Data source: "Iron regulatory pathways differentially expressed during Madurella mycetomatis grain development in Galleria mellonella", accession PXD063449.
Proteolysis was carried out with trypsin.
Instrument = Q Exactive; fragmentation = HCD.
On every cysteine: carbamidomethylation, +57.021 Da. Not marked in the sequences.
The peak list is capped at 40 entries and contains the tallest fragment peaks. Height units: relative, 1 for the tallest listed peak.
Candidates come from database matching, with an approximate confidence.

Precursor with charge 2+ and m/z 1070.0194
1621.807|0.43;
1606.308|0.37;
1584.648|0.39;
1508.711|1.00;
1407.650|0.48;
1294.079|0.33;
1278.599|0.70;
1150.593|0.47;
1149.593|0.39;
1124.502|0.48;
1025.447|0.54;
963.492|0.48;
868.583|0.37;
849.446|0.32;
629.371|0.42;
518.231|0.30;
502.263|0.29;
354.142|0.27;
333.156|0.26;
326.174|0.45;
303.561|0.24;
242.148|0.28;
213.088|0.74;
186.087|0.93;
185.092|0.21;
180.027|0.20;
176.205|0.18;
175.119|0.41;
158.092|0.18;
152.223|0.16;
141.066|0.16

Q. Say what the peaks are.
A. 158.092 (a2), 175.119 (y1), 186.087 (b2), 242.148 (internal-LQ), 333.156 (internal-ANF), 354.142 (b4-NH3), 518.231 (b5), 629.371 (y5), 849.446 (y7), 963.492 (y8), 1149.593 (y9), 1150.593 (y9+i), 1278.599 (y10), 1407.650 (y11), 1508.711 (y12), 1621.807 (y13)

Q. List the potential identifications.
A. NAANFLTEEWNGYNVLQR (0.99)

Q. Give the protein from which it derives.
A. NADH-ubiquinone oxidoreductase 78 kDa subunit, mitochondrial (MMYC01_201397, A0A175WCI6), residues 506 to 523.

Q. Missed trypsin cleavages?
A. Count: 0.